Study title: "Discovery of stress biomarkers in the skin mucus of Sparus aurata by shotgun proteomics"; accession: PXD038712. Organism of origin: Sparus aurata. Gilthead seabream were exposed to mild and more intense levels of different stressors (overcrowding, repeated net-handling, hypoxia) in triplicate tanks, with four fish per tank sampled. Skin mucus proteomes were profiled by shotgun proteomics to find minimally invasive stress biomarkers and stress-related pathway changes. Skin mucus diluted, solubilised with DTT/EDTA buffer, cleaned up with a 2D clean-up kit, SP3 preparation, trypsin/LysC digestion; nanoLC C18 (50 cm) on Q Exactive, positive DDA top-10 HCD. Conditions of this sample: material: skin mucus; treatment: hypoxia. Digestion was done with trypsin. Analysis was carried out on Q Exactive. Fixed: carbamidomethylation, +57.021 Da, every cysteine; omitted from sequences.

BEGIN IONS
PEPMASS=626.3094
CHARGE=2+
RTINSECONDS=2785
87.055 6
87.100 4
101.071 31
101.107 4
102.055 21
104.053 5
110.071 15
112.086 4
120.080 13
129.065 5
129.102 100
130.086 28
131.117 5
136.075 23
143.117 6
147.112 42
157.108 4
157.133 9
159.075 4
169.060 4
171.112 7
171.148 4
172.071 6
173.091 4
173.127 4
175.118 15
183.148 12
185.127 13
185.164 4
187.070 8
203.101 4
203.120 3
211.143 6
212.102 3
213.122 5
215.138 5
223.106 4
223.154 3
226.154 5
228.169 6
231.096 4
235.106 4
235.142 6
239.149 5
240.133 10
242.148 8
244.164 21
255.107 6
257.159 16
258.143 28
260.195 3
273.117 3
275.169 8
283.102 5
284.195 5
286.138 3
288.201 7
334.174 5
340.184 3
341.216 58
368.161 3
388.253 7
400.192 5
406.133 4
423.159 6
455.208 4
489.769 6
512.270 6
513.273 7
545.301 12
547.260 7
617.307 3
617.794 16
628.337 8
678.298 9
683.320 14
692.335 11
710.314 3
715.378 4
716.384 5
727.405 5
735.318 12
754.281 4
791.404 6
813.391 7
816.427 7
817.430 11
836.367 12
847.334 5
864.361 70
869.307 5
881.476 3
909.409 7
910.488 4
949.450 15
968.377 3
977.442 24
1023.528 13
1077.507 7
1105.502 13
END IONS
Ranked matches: {"RNEFMGELQK": "99%"}
PTMs: none | Calculated monoisotopic mass: 1250.6078 Da | Precursor error: -2.8 ppm | Explained intensity: 50% | Bonds covered: 7 of 9 | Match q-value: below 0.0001 | Order not shown by the fragments: R1-E3
What each peak is: 87.06 = immonium N, 101.07 = immonium Q, 101.11 = immonium K, 102.06 = immonium E, 104.05 = immonium M, 112.09 = immonium R-NH3, 120.08 = immonium F, 129.10 = y1-H2O, 130.09 = y1-NH3, 147.11 = y1, 257.16 = y2-H2O, 258.14 = y2-NH3, 275.17 = y2, 368.16 = b6(2+), 388.25 = y3, 400.19 = b3, 547.26 = b4, 617.31 = precursor-H2O(2+), 617.79 = precursor-NH3(2+), 678.30 = b5, 735.32 = b6, 836.37 = a7, 847.33 = b7-NH3, 864.36 = b7, 949.45 = a8, 977.44 = b8, 1077.51 = a9, 1105.50 = b9